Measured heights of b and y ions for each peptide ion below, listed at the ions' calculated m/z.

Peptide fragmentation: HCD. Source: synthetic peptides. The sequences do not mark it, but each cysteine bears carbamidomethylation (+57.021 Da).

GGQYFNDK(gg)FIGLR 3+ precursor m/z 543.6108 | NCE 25
m/z 115.050, RelativeIntensity 230, ion b2
m/z 175.119, RelativeIntensity 190, ion y1
m/z 229.658, RelativeIntensity 80, ion y4^2
m/z 243.109, RelativeIntensity 350, ion b3
m/z 288.203, RelativeIntensity 70, ion y2
m/z 345.224, RelativeIntensity 999, ion y3
m/z 406.172, RelativeIntensity 90, ion b4
m/z 424.261, RelativeIntensity 140, ion y6^2
m/z 458.309, RelativeIntensity 759, ion y4
m/z 481.775, RelativeIntensity 140, ion y7^2
m/z 538.796, RelativeIntensity 360, ion y8^2
m/z 553.241, RelativeIntensity 60, ion b5
m/z 605.377, RelativeIntensity 769, ion y5
m/z 612.330, RelativeIntensity 559, ion y9^2
m/z 693.862, RelativeIntensity 929, ion y10^2
m/z 757.891, RelativeIntensity 80, ion y11^2
m/z 962.542, RelativeIntensity 70, ion y7
m/z 1024.448, RelativeIntensity 140, ion b8
m/z 1076.585, RelativeIntensity 100, ion y8
m/z 1171.517, RelativeIntensity 100, ion b9

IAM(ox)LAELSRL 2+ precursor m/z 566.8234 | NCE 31
m/z 185.128, RelativeIntensity 230, ion b2
m/z 288.203, RelativeIntensity 80, ion y2
m/z 332.164, RelativeIntensity 659, ion b3
m/z 375.235, RelativeIntensity 230, ion y3
m/z 445.248, RelativeIntensity 70, ion b4
m/z 474.763, RelativeIntensity 220, ion y8^2
m/z 488.319, RelativeIntensity 210, ion y4
m/z 501.276, RelativeIntensity 40, ion b9^2
m/z 510.281, RelativeIntensity 110, ion y9^2
m/z 516.285, RelativeIntensity 40, ion b5
m/z 617.362, RelativeIntensity 579, ion y5
m/z 645.328, RelativeIntensity 30, ion b6
m/z 688.399, RelativeIntensity 999, ion y6
m/z 758.412, RelativeIntensity 10, ion b7
m/z 801.483, RelativeIntensity 779, ion y7
m/z 948.518, RelativeIntensity 270, ion y8
m/z 1019.555, RelativeIntensity 170, ion y9

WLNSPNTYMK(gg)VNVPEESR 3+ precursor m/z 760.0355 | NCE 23
m/z 175.119, RelativeIntensity 60, ion y1
m/z 262.151, RelativeIntensity 60, ion y2
m/z 300.171, RelativeIntensity 220, ion b2
m/z 309.148, RelativeIntensity 80, ion y5^2
m/z 358.682, RelativeIntensity 30, ion y6^2
m/z 414.214, RelativeIntensity 80, ion b3
m/z 501.246, RelativeIntensity 110, ion b4
m/z 586.307, RelativeIntensity 40, ion y9^2
m/z 617.289, RelativeIntensity 999, ion y5
m/z 651.827, RelativeIntensity 50, ion y10^2
m/z 675.319, RelativeIntensity 80, ion b10^2
m/z 716.357, RelativeIntensity 280, ion y6
m/z 724.853, RelativeIntensity 60, ion b11^2
m/z 733.359, RelativeIntensity 40, ion y11^2
m/z 781.875, RelativeIntensity 50, ion b12^2
m/z 813.389, RelativeIntensity 70, ion b7
m/z 830.400, RelativeIntensity 400, ion y7
m/z 831.409, RelativeIntensity 310, ion b13^2
m/z 889.431, RelativeIntensity 360, ion y14^2
m/z 929.469, RelativeIntensity 190, ion y8
m/z 932.947, RelativeIntensity 150, ion y15^2
m/z 976.452, RelativeIntensity 70, ion b8
m/z 989.968, RelativeIntensity 599, ion y16^2
m/z 1046.510, RelativeIntensity 110, ion y17^2
m/z 1107.493, RelativeIntensity 70, ion b9

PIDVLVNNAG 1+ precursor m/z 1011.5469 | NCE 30
m/z 211.144, RelativeIntensity 130, ion b2
m/z 326.171, RelativeIntensity 879, ion b3
m/z 375.162, RelativeIntensity 30, ion y4
m/z 425.239, RelativeIntensity 999, ion b4
m/z 538.324, RelativeIntensity 779, ion b5
m/z 587.315, RelativeIntensity 30, ion y6
m/z 637.392, RelativeIntensity 210, ion b6
m/z 751.435, RelativeIntensity 60, ion b7
m/z 865.478, RelativeIntensity 30, ion b8
m/z 936.515, RelativeIntensity 40, ion b9

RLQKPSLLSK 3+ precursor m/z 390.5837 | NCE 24
m/z 147.113, RelativeIntensity 169, ion y1
m/z 234.145, RelativeIntensity 123, ion y2
m/z 263.677, RelativeIntensity 61, ion b4^2
m/z 270.192, RelativeIntensity 323, ion b2
m/z 312.203, RelativeIntensity 200, ion b5^2
m/z 322.703, RelativeIntensity 999, ion y6^2
m/z 347.229, RelativeIntensity 123, ion y3
m/z 355.719, RelativeIntensity 46, ion b6^2
m/z 386.750, RelativeIntensity 46, ion y7^2
m/z 398.251, RelativeIntensity 799, ion b3
m/z 412.261, RelativeIntensity 123, ion b7^2
m/z 460.313, RelativeIntensity 123, ion y4
m/z 468.803, RelativeIntensity 123, ion b8^2
m/z 512.319, RelativeIntensity 215, ion b9^2
m/z 526.346, RelativeIntensity 722, ion b4
m/z 547.345, RelativeIntensity 292, ion y5
m/z 644.398, RelativeIntensity 830, ion y6
m/z 772.493, RelativeIntensity 15, ion y7

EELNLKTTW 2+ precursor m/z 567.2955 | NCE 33
m/z 205.097, RelativeIntensity 999, ion y1
m/z 259.092, RelativeIntensity 819, ion b2
m/z 306.145, RelativeIntensity 380, ion y2
m/z 372.177, RelativeIntensity 80, ion b3
m/z 407.193, RelativeIntensity 80, ion y3
m/z 438.253, RelativeIntensity 30, ion y7^2
m/z 486.219, RelativeIntensity 70, ion b4
m/z 535.287, RelativeIntensity 769, ion y4
m/z 599.304, RelativeIntensity 60, ion b5
m/z 648.372, RelativeIntensity 450, ion y5
m/z 727.398, RelativeIntensity 30, ion b6
m/z 762.414, RelativeIntensity 420, ion y6
m/z 828.446, RelativeIntensity 40, ion b7
m/z 875.499, RelativeIntensity 300, ion y7
m/z 929.494, RelativeIntensity 50, ion b8
m/z 1004.541, RelativeIntensity 20, ion y8

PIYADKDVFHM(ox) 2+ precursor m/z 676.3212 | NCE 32
m/z 166.053, RelativeIntensity 999, ion y1
m/z 211.144, RelativeIntensity 939, ion b2
m/z 303.112, RelativeIntensity 599, ion y2
m/z 374.207, RelativeIntensity 300, ion b3
m/z 445.245, RelativeIntensity 130, ion b4
m/z 450.181, RelativeIntensity 240, ion y3
m/z 489.721, RelativeIntensity 70, ion y8^2
m/z 549.249, RelativeIntensity 130, ion y4
m/z 560.271, RelativeIntensity 110, ion b5
m/z 571.253, RelativeIntensity 400, ion y9^2
m/z 593.798, RelativeIntensity 90, ion b10^2
m/z 627.795, RelativeIntensity 80, ion y10^2
m/z 664.276, RelativeIntensity 90, ion y5
m/z 792.371, RelativeIntensity 190, ion y6
m/z 803.393, RelativeIntensity 110, ion b7
m/z 902.462, RelativeIntensity 70, ion b8
m/z 907.398, RelativeIntensity 210, ion y7
m/z 978.435, RelativeIntensity 320, ion y8
m/z 1049.530, RelativeIntensity 80, ion b9
m/z 1141.498, RelativeIntensity 460, ion y9
m/z 1186.589, RelativeIntensity 120, ion b10

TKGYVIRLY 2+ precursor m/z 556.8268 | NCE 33
m/z 182.081, RelativeIntensity 130, ion y1
m/z 230.150, RelativeIntensity 140, ion b2
m/z 287.171, RelativeIntensity 20, ion b3
m/z 409.748, RelativeIntensity 10, ion b7^2
m/z 450.235, RelativeIntensity 10, ion b4
m/z 451.266, RelativeIntensity 30, ion y3
m/z 506.303, RelativeIntensity 130, ion y8^2
m/z 549.303, RelativeIntensity 10, ion b5
m/z 564.350, RelativeIntensity 80, ion y4
m/z 663.419, RelativeIntensity 150, ion y5
m/z 826.482, RelativeIntensity 120, ion y6
m/z 883.504, RelativeIntensity 999, ion y7

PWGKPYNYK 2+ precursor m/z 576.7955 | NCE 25
m/z 147.113, RelativeIntensity 150, ion y1
m/z 284.139, RelativeIntensity 699, ion b2
m/z 310.176, RelativeIntensity 80, ion y2
m/z 341.161, RelativeIntensity 130, ion b3
m/z 406.719, RelativeIntensity 20, ion y6^2
m/z 424.219, RelativeIntensity 40, ion y3
m/z 435.229, RelativeIntensity 20, ion y7^2
m/z 469.256, RelativeIntensity 200, ion b4
m/z 503.743, RelativeIntensity 60, ion b8^2
m/z 528.269, RelativeIntensity 549, ion y8^2
m/z 587.282, RelativeIntensity 20, ion y4
m/z 684.335, RelativeIntensity 699, ion y5
m/z 729.372, RelativeIntensity 10, ion b6
m/z 812.430, RelativeIntensity 50, ion y6
m/z 843.415, RelativeIntensity 70, ion b7
m/z 869.452, RelativeIntensity 999, ion y7
m/z 1006.478, RelativeIntensity 80, ion b8
m/z 1055.531, RelativeIntensity 280, ion y8

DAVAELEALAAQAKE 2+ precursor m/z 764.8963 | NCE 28
m/z 148.060, RelativeIntensity 40, ion y1
m/z 187.071, RelativeIntensity 589, ion b2
m/z 276.155, RelativeIntensity 370, ion y2
m/z 286.140, RelativeIntensity 999, ion b3
m/z 347.193, RelativeIntensity 380, ion y3
m/z 357.177, RelativeIntensity 460, ion b4
m/z 475.251, RelativeIntensity 320, ion y4
m/z 486.219, RelativeIntensity 549, ion b5
m/z 522.290, RelativeIntensity 20, ion y10^2
m/z 546.288, RelativeIntensity 629, ion y5
m/z 599.304, RelativeIntensity 310, ion b6
m/z 617.325, RelativeIntensity 699, ion y6
m/z 671.864, RelativeIntensity 20, ion y13^2
m/z 728.346, RelativeIntensity 190, ion b7
m/z 730.409, RelativeIntensity 430, ion y7
m/z 799.383, RelativeIntensity 360, ion b8
m/z 801.446, RelativeIntensity 559, ion y8
m/z 912.467, RelativeIntensity 250, ion b9
m/z 930.489, RelativeIntensity 679, ion y9
m/z 983.504, RelativeIntensity 160, ion b10
m/z 1043.573, RelativeIntensity 529, ion y10
m/z 1054.542, RelativeIntensity 60, ion b11
m/z 1172.616, RelativeIntensity 370, ion y11
m/z 1182.600, RelativeIntensity 10, ion b12
m/z 1243.653, RelativeIntensity 519, ion y12
m/z 1253.637, RelativeIntensity 60, ion b13
m/z 1342.721, RelativeIntensity 30, ion y13

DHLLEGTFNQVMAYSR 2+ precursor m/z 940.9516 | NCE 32
m/z 175.119, RelativeIntensity 235, ion y1
m/z 253.093, RelativeIntensity 999, ion b2
m/z 366.177, RelativeIntensity 764, ion b3
m/z 479.261, RelativeIntensity 118, ion b4
m/z 496.251, RelativeIntensity 59, ion y4
m/z 608.304, RelativeIntensity 118, ion b5
m/z 627.292, RelativeIntensity 118, ion y5
m/z 854.419, RelativeIntensity 59, ion y7
m/z 968.462, RelativeIntensity 59, ion y8
m/z 1115.530, RelativeIntensity 118, ion y9
m/z 1216.578, RelativeIntensity 118, ion y10
m/z 1273.599, RelativeIntensity 529, ion y11
m/z 1402.642, RelativeIntensity 470, ion y12
m/z 1515.726, RelativeIntensity 411, ion y13
m/z 1628.810, RelativeIntensity 294, ion y14

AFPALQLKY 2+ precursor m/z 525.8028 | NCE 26
m/z 182.081, RelativeIntensity 30, ion y1
m/z 219.113, RelativeIntensity 80, ion b2
m/z 310.176, RelativeIntensity 10, ion y2
m/z 416.750, RelativeIntensity 999, ion y7^2
m/z 490.284, RelativeIntensity 20, ion y8^2
m/z 551.319, RelativeIntensity 10, ion y4
m/z 664.403, RelativeIntensity 30, ion y5
m/z 735.440, RelativeIntensity 30, ion y6
m/z 741.429, RelativeIntensity 10, ion b7
m/z 832.493, RelativeIntensity 330, ion y7

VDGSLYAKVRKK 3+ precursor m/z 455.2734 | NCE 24
m/z 215.103, RelativeIntensity 110, ion b2
m/z 446.790, RelativeIntensity 20, ion y7^2
m/z 503.332, RelativeIntensity 20, ion y8^2
m/z 546.848, RelativeIntensity 20, ion y9^2
m/z 575.359, RelativeIntensity 629, ion y10^2
m/z 632.872, RelativeIntensity 999, ion y11^2